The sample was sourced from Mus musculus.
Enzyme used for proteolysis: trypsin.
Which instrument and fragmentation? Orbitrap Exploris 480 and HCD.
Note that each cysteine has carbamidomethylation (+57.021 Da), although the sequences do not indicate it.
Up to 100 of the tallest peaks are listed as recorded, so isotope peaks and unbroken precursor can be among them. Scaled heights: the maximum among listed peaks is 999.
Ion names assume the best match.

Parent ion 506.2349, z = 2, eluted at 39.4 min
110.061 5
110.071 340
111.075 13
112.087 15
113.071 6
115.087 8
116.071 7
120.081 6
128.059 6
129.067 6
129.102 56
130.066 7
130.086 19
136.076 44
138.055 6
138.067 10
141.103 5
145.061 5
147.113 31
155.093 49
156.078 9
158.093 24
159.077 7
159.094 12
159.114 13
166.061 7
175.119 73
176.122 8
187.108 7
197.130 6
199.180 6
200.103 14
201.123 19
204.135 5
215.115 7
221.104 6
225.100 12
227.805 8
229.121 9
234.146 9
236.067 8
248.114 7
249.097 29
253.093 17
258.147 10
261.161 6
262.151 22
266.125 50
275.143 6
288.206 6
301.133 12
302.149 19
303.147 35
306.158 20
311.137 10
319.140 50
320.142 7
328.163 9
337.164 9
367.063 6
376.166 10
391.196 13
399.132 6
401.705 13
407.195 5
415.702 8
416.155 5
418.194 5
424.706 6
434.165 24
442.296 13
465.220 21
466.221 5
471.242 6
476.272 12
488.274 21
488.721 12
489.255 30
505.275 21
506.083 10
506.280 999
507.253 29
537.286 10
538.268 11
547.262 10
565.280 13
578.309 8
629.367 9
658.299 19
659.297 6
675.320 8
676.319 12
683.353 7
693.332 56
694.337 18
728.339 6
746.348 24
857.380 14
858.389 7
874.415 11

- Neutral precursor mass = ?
  1010.455 Da [(m/z − 1.00728) × 2].

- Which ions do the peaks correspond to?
  110.071 immonium H, 111.075 immonium H isotope, 136.076 immonium Y, 200.103 internal QA, 201.123 internal ID-CO, 225.100 internal DH-CO, 229.121 internal ID, 248.114 b2-H2O, 249.097 b2-NH3, 253.093 internal DH, 266.125 b2, 319.140 y2, 320.142 y2 isotope, 328.163 internal QAQ, 337.164 b3, 415.702 b7 2+, 416.155 y3-H2O, 434.165 y3, 465.220 b4, 466.221 b4 isotope, 547.262 y4, 578.309 b5, 675.320 y5, 676.319 b6-NH3, 693.332 b6, 694.337 b6 isotope, 728.339 y6-H2O, 746.348 y6, 857.380 y7-NH3, 858.389 y7-NH3 isotope, 874.415 y7

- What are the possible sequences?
  HQAQIDHY, confident

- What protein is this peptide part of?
  Reticulon-4 (Rtn4, Q99P72), residues 1128 to 1135.

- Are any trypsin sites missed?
  No missed sites.